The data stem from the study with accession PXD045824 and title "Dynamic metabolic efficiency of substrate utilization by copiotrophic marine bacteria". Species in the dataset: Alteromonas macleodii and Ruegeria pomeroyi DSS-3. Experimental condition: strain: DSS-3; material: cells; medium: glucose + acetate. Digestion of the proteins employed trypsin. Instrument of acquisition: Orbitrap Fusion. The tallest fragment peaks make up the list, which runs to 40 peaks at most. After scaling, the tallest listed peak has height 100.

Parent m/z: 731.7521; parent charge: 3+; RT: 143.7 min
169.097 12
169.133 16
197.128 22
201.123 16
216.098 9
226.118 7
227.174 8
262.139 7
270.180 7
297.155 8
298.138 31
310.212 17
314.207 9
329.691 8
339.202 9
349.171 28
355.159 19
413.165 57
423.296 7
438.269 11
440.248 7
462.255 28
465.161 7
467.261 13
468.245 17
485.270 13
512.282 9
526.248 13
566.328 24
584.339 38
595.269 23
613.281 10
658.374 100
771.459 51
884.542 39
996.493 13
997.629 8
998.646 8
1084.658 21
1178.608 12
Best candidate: QSVGLVPAEDLSLLLPVLSDK (confidence 99%)
PTMs: none
Chemical formula: C99H169N23O32
Mass error: +1.9 ppm
Matched intensity: 89%
Bonds covered: 12 of 20
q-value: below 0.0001
Protein: serine-type D-Ala-D-Ala carboxypeptidase (SPO2739, Q5LPW0)
Residues: 295-315
Residues the ladder does not order: Q1-S2, V3-L5, P7-D10, P16-V17, D20-K21
Peaks accounted for: int. PA at 169.097, int. VP-CO at 169.133, int. VP at 197.128, int. LS at 201.123, b2 at 216.098, int. LL at 227.174, y2 at 262.139, int. VGL at 270.180, b3-H2O at 297.155, b3-NH3 at 298.138, int. LVP at 310.212, int. LSL at 314.207, y6²⁺ at 329.691, y3 at 349.171, b4-NH3 at 355.159, int. PAED at 413.165, int. LLPV at 423.296, y4 at 462.255, b5-H2O at 467.261, b5-NH3 at 468.245, b5 at 485.270, int. PAEDL at 526.248, b6-H2O at 566.328, b6 at 584.339, int. PAEDLS at 613.281, y6 at 658.374, y7 at 771.459, y8 at 884.542, b10 at 996.493, y9 at 997.629, y10 at 1084.658, b12-H2O at 1178.608